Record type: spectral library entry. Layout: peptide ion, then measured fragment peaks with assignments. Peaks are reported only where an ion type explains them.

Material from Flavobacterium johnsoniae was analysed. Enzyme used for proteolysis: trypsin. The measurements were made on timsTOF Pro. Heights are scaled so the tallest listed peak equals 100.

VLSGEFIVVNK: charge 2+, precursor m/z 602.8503
300.195, 3 b3
360.224, 17 y3
447.227, 3 int(GEFI)
459.293, 22 y4
486.254, 5 b5
496.777, 4 y9²⁺
553.324, 3 y10²⁺
572.376, 11 y5
593.842, 11 p-H2O²⁺
615.312, 4 b6-H2O
633.323, 13 b6
719.446, 15 y6
728.395, 8 b7-H2O
905.518, 7 y8
992.541, 100 y9
1105.619, 9 y10
How sure: 0.99